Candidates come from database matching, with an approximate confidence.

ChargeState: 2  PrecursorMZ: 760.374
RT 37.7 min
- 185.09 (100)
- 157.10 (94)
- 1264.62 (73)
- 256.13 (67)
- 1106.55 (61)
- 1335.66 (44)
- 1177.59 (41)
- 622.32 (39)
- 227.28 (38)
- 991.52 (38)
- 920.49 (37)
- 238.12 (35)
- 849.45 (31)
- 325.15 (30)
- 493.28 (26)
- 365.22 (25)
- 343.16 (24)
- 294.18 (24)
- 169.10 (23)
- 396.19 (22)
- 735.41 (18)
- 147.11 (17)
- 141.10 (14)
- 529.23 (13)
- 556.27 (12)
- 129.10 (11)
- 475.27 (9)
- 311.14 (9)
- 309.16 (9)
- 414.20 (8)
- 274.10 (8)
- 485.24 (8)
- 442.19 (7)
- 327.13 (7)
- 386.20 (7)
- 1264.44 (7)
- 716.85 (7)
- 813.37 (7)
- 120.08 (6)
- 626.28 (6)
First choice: SPASADAANIEQAFK (0.99)
Chemical formula: C65H102N18O24; Calculated mass: 1518.7314 Da; Share of listed intensity explained: 91%; Backbone bonds with an ion: 14 of 14; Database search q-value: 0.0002; Observed mass: 1518.733 Da; Peptide ends: one end was not made by the enzyme
Peak assignments:
147.11: y1
294.18: y2
365.22: y3
493.28: y4
622.32: y5
735.41: y6
849.45: y7
920.49: y8
991.52: y9
1106.55: y10
1177.59: y11
1264.62: y12
1335.66: y13
716.85: y14^2
185.09: b2
256.13: b3
343.16: b4
414.20: b5
529.23: b6
129.10: y1-18
475.27: y4-18
238.12: b3-18
325.15: b4-18
396.19: b5-18
157.10: a2
386.20: a5
141.10: internal-PA-28
169.10: internal-PA
274.10: internal-SAD
442.19: internal-PASAD
485.24: internal-NIEQ
120.08: immonium F

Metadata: The protease used was trypsin. The peptide ions were fragmented by HCD.